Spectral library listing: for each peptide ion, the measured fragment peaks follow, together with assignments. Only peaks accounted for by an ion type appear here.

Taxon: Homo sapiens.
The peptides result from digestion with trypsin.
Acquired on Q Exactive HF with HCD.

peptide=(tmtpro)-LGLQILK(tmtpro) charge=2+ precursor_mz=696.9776
305.215 | 48.5 <tag ion>
390.304 | 23.8 <a1>
418.298 | 35.8 <b1>
447.326 | 12.1 <a2>
451.320 | 100.0 <y1>
475.322 | 33.9 <b2>
560.410 | 12.3 <a3>
564.405 | 40.1 <y2>
588.405 | 33.5 <b3>
677.493 | 6.8 <y3>
716.468 | 7.5 <b4>
805.551 | 24.7 <y4>
812.520 | 8.9 <b5-NH3>
829.549 | 46.9 <b5>
918.625 | 13.2 <y5>
942.635 | 18.5 <b6>
Conf.: 98%

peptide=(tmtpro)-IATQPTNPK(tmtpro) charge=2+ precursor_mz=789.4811
305.214 | 34.2 <tag ion>
313.151 | 3.8 <internal PTN>
390.304 | 23.6 <a1>
418.299 | 53.7 <b1>
451.320 | 22.0 <y1>
489.336 | 25.4 <b2>
548.373 | 100.0 <y2>
562.389 | 3.0 <a3>
572.373 | 6.5 <b3-H2O>
590.385 | 20.2 <b3>
662.418 | 12.6 <y3>
690.448 | 7.7 <a4>
700.436 | 10.9 <b4-H2O>
718.443 | 32.9 <b4>
763.462 | 3.9 <y4>
860.520 | 29.8 <y5>
916.543 | 4.2 <b6>
971.554 | 4.1 <y6-NH3>
1030.594 | 6.7 <b7>
Conf.: 99%

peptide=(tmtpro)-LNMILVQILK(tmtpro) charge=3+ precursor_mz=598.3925
101.071 | 9.4 <immonium Q>
104.053 | 14.4 <immonium M>
185.165 | 7.1 <internal LV-CO>
199.181 | 2.6 <internal IL-CO>
213.160 | 6.2 <internal LV>
214.155 | 7.9 <internal QI-CO>
227.175 | 1.8 <internal IL>
228.135 | 17.7 <internal VQ>
242.150 | 3.7 <internal QI>
282.705 | 2.3 <y2^2+>
305.215 | 7.4 <tag ion>
341.218 | 5.4 <internal LVQ>
390.305 | 1.9 <a1>
418.298 | 7.3 <b1>
451.320 | 73.7 <y1>
532.342 | 32.9 <b2>
564.405 | 88.2 <y2>
635.388 | 8.5 <a3>
663.383 | 100.0 <b3>
677.489 | 30.6 <y3>
748.474 | 9.1 <a4>
759.442 | 1.6 <b4-NH3>
776.467 | 83.4 <b4>
787.539 | 2.5 <y4-H2O>
788.522 | 8.1 <y4-NH3>
805.549 | 10.3 <y4>
861.559 | 1.9 <a5>
889.552 | 54.6 <b5>
904.622 | 4.1 <y5>
988.622 | 11.9 <b6>
1017.698 | 2.4 <y6>
1116.678 | 4.8 <b7>
Conf.: 99%